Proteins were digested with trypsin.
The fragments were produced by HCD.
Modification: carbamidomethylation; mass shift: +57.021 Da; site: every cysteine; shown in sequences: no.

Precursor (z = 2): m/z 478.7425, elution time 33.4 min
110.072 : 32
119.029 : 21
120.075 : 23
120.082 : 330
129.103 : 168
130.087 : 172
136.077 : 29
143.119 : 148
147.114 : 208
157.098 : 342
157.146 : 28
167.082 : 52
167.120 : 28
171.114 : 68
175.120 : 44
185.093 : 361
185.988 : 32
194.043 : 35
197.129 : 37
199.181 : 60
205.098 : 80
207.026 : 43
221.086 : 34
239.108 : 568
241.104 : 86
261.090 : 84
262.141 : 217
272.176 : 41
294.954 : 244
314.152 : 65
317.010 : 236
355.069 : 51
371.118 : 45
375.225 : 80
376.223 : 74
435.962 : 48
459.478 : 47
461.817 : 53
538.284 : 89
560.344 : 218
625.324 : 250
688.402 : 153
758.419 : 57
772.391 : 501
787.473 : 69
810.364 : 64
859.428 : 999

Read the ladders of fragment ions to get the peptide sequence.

From precursor m/z 478.7425 and charge 2+, the neutral mass comes to 955.470 Da.

From a start of water plus a proton (19.018), the y ions read from the C-terminal end:
y1 147.114: +128.096 = K
y2 262.141: +115.027 = D
y3 375.225: +113.084 = L/I
y4 538.284: +163.059 = Y
y5 625.324: +87.040 = S
y6 772.391: +147.067 = F
y7 859.428: +87.037 = S
Step from the final y ion to the whole peptide (MH+): 97.05 = P

b-ion ladder, read starting at the N-terminus, from a single proton (1.007):
b2 185.093: +184.086 = a gap (could be P + S, in either order)
b? 810.364: +625.271 = an open gap
Remaining mass between the last b ion and MH+ - H2O: 128.10 = K

matched_peptide = PSFSYLDK; calculated_mass = 955.465 Da. Telling L from I takes more than these masses.

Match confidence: 99%
Peak identities:
120.082: immonium F
129.103: y1-18
130.087: y1-17
136.077: immonium Y
147.114: y1
157.098: a2
167.082: b2-18
185.093: b2
262.141: y2
314.152: b3-18
375.225: y3
538.284: y4
625.324: y5
772.391: y6
810.364: b7
859.428: y7